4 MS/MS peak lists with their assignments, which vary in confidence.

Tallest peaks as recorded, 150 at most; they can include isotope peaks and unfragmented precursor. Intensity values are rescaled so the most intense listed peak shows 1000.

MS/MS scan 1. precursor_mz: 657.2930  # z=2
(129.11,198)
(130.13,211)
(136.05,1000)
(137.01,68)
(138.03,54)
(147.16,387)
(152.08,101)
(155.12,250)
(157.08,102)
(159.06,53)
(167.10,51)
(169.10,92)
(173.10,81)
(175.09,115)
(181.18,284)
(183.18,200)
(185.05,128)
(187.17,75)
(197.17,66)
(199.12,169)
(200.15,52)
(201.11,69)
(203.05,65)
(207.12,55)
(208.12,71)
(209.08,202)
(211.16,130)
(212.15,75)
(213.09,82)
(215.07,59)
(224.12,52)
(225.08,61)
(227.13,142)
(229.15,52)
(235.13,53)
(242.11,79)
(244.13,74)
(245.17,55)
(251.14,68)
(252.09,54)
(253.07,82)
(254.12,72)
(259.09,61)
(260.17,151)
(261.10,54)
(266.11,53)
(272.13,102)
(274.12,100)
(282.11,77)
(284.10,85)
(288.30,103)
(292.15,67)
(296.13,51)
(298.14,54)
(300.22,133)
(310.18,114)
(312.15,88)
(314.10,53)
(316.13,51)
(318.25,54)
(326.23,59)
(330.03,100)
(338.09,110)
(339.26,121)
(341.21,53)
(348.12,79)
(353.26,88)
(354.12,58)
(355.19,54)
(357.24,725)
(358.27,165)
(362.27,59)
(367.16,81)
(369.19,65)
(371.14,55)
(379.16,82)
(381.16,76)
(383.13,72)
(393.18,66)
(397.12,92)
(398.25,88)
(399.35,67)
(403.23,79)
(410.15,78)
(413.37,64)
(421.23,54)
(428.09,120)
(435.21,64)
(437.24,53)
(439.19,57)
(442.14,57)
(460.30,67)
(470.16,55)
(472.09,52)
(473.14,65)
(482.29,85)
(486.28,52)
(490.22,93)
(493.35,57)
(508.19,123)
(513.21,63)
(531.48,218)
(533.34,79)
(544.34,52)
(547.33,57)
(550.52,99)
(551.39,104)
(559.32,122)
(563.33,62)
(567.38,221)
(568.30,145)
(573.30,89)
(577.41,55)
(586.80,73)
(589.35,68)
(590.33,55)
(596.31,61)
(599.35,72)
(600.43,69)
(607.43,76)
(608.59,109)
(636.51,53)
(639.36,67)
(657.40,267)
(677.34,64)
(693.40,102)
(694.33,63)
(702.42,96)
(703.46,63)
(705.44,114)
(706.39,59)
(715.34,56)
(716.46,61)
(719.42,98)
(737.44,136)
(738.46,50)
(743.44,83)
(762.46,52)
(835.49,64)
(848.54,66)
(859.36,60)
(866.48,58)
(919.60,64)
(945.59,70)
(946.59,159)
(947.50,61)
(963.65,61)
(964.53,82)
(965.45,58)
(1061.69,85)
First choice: AT[+79.9663]PETS[+79.9663]PLPLK
Conf.: tentative
Other contenders: AT[+79.9663]PET[+79.9663]SPLPLK (tentative)
Organism: Mus musculus
Annotated peaks for the leading candidate: 147.16 is y1; 260.17 is y2; 357.24 is y3; 567.38 is y5; 835.49 is y7; 964.53 is y8; 1061.69 is y9; 531.48 is y9++; 253.07 is b2; 129.11 is y1-H2O; 130.13 is y1-NH3; 339.26 is y3-H2O; 636.51 is y6-H3PO4; 737.44 is y7-H3PO4; 866.48 is y8-H3PO4; 963.65 is y9-H3PO4; 155.12 is b2-H3PO4; 235.13 is b2-H2O; 381.16 is b4-H3PO4; 859.36 is b8-H3PO4; 225.08 is a2; 482.29 is b5-H3PO4 or y9-H3PO4++; 608.59 is parent-H3PO4++; 358.27 is y3 isotope; 738.46 is y7-H3PO4 isotope; 965.45 is y8 isotope

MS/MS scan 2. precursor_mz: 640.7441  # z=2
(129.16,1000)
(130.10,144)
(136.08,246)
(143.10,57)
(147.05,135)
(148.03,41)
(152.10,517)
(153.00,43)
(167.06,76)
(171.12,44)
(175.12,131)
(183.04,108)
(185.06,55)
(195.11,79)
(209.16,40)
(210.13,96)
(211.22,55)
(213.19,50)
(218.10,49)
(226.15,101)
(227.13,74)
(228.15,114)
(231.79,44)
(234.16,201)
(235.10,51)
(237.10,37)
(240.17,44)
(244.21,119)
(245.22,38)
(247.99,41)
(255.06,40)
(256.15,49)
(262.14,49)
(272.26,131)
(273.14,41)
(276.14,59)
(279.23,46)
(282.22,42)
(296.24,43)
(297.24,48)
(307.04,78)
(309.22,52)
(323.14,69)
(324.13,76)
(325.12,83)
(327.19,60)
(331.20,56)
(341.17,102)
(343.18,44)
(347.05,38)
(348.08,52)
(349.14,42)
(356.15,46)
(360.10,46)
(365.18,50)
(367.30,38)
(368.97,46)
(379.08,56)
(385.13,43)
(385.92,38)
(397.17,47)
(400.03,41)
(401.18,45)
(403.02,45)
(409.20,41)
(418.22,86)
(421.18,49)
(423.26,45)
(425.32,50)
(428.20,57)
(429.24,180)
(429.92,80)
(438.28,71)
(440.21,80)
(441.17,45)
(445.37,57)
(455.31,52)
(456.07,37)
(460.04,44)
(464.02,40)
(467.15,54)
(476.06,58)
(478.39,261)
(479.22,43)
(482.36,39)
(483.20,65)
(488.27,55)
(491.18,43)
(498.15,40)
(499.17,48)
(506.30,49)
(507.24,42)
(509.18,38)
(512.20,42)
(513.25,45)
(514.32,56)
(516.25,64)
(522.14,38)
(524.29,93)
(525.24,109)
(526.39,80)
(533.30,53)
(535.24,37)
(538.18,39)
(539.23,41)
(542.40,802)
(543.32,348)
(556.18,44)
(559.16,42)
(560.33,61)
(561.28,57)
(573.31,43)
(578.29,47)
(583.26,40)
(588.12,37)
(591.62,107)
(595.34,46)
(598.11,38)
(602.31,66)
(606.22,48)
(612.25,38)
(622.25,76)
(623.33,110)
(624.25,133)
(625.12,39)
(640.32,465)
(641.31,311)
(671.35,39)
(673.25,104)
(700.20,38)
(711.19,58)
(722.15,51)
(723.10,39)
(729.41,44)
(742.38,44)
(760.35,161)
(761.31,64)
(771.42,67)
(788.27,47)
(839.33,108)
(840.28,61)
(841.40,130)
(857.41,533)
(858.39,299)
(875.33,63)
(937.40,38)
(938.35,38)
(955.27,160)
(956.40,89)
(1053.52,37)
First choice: KVPSAS[+79.9663]DS[+79.9663]DSK
Conf.: leaning
Other contenders: KVPS[+79.9663]ASDS[+79.9663]DSK (doubtful)
Organism: Mus musculus
Annotated peaks for the leading candidate: 147.05 is y1; 234.16 is y2; 516.25 is y4; 228.15 is b2; 325.12 is b3; 483.20 is b5; 524.29 is b9++; 129.16 is y1-H2O; 418.22 is y4-H3PO4; 700.20 is y6-H3PO4; 429.92 is y8-H3PO4++; 955.27 is y9-H3PO4; 210.13 is b2-H2O; 297.24 is a3; 478.39 is y9-H3PO4++ or y8++; 591.62 is parent-H3PO4++

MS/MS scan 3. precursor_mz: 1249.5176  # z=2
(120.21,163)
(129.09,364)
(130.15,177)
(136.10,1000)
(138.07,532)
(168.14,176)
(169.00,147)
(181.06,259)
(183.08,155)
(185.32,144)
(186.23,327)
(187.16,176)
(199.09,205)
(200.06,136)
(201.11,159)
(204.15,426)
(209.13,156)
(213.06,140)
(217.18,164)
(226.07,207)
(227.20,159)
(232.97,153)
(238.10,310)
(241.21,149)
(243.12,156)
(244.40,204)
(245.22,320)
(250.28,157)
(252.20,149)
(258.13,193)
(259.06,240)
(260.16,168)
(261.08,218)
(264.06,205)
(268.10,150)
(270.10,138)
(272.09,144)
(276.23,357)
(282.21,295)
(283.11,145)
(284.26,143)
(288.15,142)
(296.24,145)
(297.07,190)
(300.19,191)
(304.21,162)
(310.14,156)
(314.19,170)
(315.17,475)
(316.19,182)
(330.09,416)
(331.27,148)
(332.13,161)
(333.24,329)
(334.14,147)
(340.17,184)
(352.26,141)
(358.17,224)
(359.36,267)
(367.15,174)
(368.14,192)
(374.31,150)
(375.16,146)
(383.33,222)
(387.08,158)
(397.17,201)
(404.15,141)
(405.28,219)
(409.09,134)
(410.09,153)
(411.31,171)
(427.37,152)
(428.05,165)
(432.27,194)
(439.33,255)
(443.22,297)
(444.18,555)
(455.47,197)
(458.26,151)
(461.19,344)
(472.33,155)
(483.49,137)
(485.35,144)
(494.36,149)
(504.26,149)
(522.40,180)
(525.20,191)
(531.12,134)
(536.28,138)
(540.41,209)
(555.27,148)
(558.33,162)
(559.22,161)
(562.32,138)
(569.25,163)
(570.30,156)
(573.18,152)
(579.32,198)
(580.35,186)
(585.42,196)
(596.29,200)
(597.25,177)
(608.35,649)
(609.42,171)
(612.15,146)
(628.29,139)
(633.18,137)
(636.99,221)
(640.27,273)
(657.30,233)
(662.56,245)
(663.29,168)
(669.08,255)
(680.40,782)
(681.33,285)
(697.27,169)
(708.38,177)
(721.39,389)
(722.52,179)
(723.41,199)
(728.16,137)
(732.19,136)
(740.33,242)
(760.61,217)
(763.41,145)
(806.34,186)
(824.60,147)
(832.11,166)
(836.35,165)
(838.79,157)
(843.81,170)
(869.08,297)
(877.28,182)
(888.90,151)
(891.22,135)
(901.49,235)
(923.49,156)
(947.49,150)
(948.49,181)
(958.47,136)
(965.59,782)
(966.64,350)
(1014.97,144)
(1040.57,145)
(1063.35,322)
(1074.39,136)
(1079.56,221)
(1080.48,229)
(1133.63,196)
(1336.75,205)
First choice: none found

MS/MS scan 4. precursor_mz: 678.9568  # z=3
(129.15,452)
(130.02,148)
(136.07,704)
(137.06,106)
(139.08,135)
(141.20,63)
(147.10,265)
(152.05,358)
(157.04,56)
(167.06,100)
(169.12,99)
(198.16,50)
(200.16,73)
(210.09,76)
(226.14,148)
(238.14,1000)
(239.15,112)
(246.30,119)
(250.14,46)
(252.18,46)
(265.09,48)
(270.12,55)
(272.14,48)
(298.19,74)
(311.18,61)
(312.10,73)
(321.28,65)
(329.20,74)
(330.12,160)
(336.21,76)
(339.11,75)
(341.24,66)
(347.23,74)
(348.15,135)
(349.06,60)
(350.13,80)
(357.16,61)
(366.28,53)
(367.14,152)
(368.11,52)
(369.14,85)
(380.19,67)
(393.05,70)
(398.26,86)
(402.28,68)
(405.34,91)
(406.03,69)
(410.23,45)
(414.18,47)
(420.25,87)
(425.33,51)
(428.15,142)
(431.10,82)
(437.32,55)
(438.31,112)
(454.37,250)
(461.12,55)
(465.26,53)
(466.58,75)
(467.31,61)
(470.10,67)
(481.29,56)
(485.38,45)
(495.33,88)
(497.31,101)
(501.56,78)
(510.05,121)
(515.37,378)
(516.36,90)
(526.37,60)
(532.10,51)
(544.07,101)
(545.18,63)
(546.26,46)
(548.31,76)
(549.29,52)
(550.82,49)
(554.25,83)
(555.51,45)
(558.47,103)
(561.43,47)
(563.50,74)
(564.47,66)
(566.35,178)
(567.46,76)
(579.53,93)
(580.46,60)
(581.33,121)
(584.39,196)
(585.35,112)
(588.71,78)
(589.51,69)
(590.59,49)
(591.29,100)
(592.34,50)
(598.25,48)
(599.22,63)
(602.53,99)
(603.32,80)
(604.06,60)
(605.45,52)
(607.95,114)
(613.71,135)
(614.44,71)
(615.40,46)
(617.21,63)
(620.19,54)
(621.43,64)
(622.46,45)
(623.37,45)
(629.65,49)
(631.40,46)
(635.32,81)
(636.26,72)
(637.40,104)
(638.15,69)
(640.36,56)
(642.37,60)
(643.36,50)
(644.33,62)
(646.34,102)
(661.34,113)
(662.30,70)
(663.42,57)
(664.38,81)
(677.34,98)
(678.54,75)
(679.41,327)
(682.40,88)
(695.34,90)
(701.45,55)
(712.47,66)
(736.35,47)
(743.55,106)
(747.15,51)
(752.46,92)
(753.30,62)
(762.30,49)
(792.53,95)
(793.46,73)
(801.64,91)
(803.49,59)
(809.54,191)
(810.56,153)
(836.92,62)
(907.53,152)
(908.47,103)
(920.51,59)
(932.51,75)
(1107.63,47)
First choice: S[+79.9663]PAEAKS[+79.9663]PAEPKS[+79.9663]PATVK
Conf.: fairly confident
Other contenders: S[+79.9663]PAEAKS[+79.9663]PAEPKSPAT[+79.9663]VK (doubtful)
Mass error: -1.4 ppm
Organism: Mus musculus
Annotated peaks for the leading candidate: 147.10 is y1; 246.30 is y2; 347.23 is y3; 515.37 is y5; 682.40 is y6; 907.53 is y8; 454.37 is y8++; 1107.63 is y10; 265.09 is b2; 336.21 is b3; 465.26 is b4; 613.71 is b11++; 129.15 is y1-H2O; 497.31 is y5-H2O; 584.39 is y6-H3PO4; 792.53 is y7-H2O; 637.40 is y12-H3PO4++; 801.64 is y15-H3PO4++; 167.06 is b2-H3PO4; 238.14 is b3-H3PO4; 438.31 is b5-H3PO4; 566.35 is b6-H3PO4; 367.14 is b4-H3PO4 or b7-H3PO4++; 554.25 is y10++ or y11-H3PO4++; 664.38 is b6 or y6-H2O; 809.54 is b14++ or y8-H3PO4; 516.36 is y5 isotope; 567.46 is b6-H3PO4 isotope; 908.47 is y8 isotope

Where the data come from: In terms of species, the sample is from Mus musculus. Analysis was carried out on Orbitrap Fusion Lumos. Fragments were measured at unit resolution, so match them within 0.5 m/z.